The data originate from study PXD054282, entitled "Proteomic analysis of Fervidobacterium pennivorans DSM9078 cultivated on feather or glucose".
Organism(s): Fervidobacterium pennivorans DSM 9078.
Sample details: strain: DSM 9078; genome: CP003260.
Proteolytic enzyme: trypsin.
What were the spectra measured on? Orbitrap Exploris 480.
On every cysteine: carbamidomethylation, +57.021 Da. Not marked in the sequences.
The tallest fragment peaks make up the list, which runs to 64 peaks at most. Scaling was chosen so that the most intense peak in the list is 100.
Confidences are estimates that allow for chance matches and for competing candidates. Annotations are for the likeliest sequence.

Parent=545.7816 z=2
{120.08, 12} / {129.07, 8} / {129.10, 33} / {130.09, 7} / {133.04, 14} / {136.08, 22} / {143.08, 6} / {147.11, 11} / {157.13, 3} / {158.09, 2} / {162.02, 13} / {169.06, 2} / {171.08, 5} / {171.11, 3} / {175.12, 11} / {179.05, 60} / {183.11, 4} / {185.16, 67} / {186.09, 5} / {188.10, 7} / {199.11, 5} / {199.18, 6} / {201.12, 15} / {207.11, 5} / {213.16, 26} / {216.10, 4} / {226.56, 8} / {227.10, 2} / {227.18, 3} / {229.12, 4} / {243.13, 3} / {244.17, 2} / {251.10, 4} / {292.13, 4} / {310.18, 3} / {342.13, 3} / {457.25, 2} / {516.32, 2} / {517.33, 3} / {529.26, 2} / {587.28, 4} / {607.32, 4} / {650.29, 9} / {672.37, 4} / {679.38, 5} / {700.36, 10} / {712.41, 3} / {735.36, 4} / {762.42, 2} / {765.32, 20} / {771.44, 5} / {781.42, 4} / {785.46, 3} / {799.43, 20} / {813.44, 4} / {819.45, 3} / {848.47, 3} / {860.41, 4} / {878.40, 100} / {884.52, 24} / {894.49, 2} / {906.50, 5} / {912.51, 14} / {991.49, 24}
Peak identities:
* 179.05 = y1
* 292.13 = y2
* 650.29 = y5
* 765.32 = y6
* 878.40 = y7
* 991.49 = y8
* 213.16 = b2
* 799.43 = b7
* 912.51 = b8
* 781.42 = b7-H2O
* 185.16 = a2
* 884.52 = a8
* 183.11 = int. SI-H2O
* 199.18 = int. LL-CO
* 201.12 = int. SI
* 227.18 = int. LL
* 229.12 = int. LD
* 133.04 = imm C(cam)
Plausible peptides: {"VLLDRDSIC": 0.99}
PTMs: only the fixed ones
Precursor mass error: -0.2 ppm
Bond coverage: 6 of 8
Source protein: Transcriptional regulator with HTH domain and aminotransferase domain (Ferpe_0343, H9UAE1)
Location: 114-122
Taxon: Fervidobacterium pennivorans
Neutral mass: 1089.549 Da
Residues whose order the peaks leave open: R5-S7